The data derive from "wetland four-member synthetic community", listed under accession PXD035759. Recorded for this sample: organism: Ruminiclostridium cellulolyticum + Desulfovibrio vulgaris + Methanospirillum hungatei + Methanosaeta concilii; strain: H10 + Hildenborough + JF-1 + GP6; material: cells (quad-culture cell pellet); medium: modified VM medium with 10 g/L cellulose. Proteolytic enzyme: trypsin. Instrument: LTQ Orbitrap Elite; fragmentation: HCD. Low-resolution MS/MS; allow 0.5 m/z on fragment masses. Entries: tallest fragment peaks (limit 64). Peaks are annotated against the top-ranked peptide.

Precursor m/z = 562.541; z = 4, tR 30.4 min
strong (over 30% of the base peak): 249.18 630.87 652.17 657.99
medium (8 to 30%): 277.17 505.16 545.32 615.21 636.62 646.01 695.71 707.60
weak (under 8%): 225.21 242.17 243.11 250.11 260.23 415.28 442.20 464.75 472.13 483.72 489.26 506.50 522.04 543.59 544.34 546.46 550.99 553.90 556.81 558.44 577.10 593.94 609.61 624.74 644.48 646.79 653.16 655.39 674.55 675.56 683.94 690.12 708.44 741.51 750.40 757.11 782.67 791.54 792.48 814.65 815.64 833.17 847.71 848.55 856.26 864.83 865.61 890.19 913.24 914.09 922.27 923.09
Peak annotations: 260.23 y2; 644.48 y6; 791.54 y7; 707.60 y13++; 505.16 y14+++; 657.99 y18+++; 695.71 y19+++; 277.17 b2; 249.18 a2; 615.21 y11++ or y17+++; 792.48 y7 isotope
Interpretation: YIQNTDVGKGNEHM(ox)ATVILK
Confidence: confident, 99%
Mods: oxidation on M14; Molecular formula: C97H159N27O32S; Calculated monoisotopic mass: 2246.1365 Da; Share of listed intensity explained: 31%; Bonds covered: 7 of 19; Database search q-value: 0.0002; From protein: Cytochrome b5 (Ccel_0362, B8I5T0); Position in protein: 73-92; Observed mass: 2246.135 Da